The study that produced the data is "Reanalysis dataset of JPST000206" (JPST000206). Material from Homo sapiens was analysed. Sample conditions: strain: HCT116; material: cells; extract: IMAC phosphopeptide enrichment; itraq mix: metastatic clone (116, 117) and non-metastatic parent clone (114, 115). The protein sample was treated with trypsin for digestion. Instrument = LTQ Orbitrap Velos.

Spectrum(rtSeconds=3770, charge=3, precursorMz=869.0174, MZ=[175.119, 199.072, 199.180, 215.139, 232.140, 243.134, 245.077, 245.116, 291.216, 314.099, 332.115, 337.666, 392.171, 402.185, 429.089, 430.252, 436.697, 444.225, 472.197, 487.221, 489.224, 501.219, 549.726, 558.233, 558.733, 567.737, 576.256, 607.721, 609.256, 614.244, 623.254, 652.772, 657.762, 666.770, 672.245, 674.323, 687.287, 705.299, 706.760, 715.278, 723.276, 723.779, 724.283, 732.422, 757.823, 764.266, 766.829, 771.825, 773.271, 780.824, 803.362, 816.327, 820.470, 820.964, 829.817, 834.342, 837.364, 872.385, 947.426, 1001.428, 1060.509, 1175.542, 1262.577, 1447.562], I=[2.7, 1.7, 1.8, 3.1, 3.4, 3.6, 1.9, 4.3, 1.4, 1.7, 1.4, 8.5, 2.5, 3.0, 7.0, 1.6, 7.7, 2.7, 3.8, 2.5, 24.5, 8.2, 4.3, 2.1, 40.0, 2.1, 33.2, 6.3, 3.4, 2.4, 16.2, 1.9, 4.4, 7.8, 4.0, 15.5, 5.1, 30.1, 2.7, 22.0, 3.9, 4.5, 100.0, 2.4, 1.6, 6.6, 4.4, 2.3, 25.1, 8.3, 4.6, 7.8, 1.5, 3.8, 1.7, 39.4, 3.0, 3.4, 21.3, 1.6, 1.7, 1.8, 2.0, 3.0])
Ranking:
1) [iTRAQ4plex]-EREDES[Phospho]EDESDILEESPC[Carbamidomethyl]GR: 99%
PTMs: an iTRAQ 4-plex tag on the N-terminus, phosphorylation on S6 and carbamidomethylation on C18; Calculated mass: 2604.0293 Da; Mass error: +0.4 ppm; Intensity explained: 84%; Bond coverage: 15 of 19; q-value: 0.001; From protein: Nuclear receptor-binding protein 2 (NRBP2, Q9NSY0); Residues: 17-36; Species: Homo sapiens; Neutral mass: 2604.030 Da; Order taken from the database: E1-R2, E3-D4, S6-D8
Assignments:
y1	175.119
y2	232.140
y3	392.171
y4	489.224
y4++	245.116
y5	576.256
y6	705.299
y7	834.342
y8	947.426
y9	1060.509
y10	1175.542
y11	1262.577
b2	430.252
b4	674.323
b4++	337.666
b5	803.362
b5++	402.185
b8++	607.721
b9++	672.245
b11++	773.271
b12++	829.817
y4-NH3	472.197
y6-H2O	687.287
y7-H2O	816.327
b6-H3PO4	872.385
b6-H3PO4++	436.697
b7-H3PO4	1001.428
b7-H3PO4++	501.219
b8-H3PO4++	558.733
b9-H3PO4++	623.254
b10-H3PO4++	666.770
b11-H3PO4	1447.562
b11-H3PO4++	724.283
b11-H2O++	764.266
b12-H3PO4++	780.824
b13-H3PO4++	837.364
LE-CO internal	215.139
LE internal	243.134
ED internal	245.077
DES-H2O internal	314.099
DES internal	332.115